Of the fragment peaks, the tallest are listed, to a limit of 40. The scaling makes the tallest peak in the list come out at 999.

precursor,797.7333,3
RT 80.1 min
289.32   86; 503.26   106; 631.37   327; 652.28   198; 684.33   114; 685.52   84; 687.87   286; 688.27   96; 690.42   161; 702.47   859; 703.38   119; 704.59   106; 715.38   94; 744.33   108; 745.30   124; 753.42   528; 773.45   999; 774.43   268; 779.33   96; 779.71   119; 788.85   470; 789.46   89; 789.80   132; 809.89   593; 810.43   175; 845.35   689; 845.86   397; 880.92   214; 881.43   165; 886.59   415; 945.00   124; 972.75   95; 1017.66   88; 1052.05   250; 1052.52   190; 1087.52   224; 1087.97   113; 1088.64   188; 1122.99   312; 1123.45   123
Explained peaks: 289.32: y3, 503.26: y5, 631.37: y6, 652.28: b12++, 684.33: y7-H2O, 687.87: b13++, 702.47: y7, 703.38: y7 isotope, 753.42: b14++, 773.45: y8, 774.43: y8 isotope, 789.46: y16++, 809.89: b15++, 845.35: b16++, 880.92: b17++, 886.59: y9, 945.00: b18++, 1017.66: y10, 1052.05: b20++, 1087.52: b21++, 1122.99: b22++
Ranked matches:
#1 VKADRDEASPYAAMLAAQDVAAK, 98%
Modifications: none; Formula: C102H167N29O35S; Calculated mass: 2390.1900 Da; Matched intensity: 69%; Cleavages seen: 11 of 22; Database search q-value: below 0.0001; Source protein: 40S ribosomal protein S14 (AB1Y20_021180, A0AB34JHK8); Residues: 62-84; Observed mass: 2390.178 Da

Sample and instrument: Organism: Prymnesium parvum. The protease here was trypsin. Tandem mass spectra were obtained on Orbitrap Fusion by means of CID fragmentation. Fragment masses are of low resolution, good to about 0.5 m/z.